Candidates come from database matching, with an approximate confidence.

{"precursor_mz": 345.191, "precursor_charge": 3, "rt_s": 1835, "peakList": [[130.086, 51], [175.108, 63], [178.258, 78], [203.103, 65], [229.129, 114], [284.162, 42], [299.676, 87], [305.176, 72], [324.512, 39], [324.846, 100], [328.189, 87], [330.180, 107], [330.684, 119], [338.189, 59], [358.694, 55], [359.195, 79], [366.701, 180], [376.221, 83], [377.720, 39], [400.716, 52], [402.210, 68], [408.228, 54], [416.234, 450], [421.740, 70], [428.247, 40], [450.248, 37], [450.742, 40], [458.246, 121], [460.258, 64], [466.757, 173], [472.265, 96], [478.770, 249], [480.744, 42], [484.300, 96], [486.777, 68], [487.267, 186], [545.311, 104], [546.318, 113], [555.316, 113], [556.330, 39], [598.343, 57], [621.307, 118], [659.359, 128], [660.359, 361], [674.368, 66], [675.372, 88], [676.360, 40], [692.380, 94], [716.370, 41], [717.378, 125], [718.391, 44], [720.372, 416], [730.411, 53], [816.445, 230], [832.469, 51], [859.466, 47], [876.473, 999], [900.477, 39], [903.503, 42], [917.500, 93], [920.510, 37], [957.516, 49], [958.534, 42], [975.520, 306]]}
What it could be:
* TTVGNMVRR: confident
Modifications: none
Chemical formula: C41H76N16O13S
Monoisotopic mass: 1032.5498 Da
Bonds covered: 8 of 8
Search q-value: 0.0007
Organism: Homo sapiens
Neutral mass: 1032.551 Da
Order not shown by the fragments: none
Identified fragments: 675.372 -> y5, 338.189 -> y5++, 366.701 -> y6++, 416.234 -> y7++, 466.757 -> y8++, 545.311 -> z4, 659.359 -> z5, 330.180 -> z5++, 716.370 -> z6, 358.694 -> z6++, 408.228 -> z7++, 203.103 -> b2, 359.195 -> b4, 376.221 -> c4, 621.307 -> c6, 720.372 -> c7, 876.473 -> c8, 458.246 -> y8-NH3++, 546.318 -> z4+H, 660.359 -> z5+H, 917.500 -> z8+H, 284.162 -> b3-H2O, 175.108 -> a2

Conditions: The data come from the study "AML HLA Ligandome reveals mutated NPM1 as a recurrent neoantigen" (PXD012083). The sample originates from Homo sapiens. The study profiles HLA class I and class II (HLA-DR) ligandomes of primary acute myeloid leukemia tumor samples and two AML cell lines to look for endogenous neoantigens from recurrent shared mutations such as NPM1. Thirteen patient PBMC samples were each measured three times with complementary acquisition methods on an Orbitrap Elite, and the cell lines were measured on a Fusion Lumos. Conditions of this sample: clinical group: acute myeloid leukemia; extract: HLA-bound peptides (immunoprecipitation). Sample preparation did not include digestion with a protease. MS/MS fragmentation: EThcD.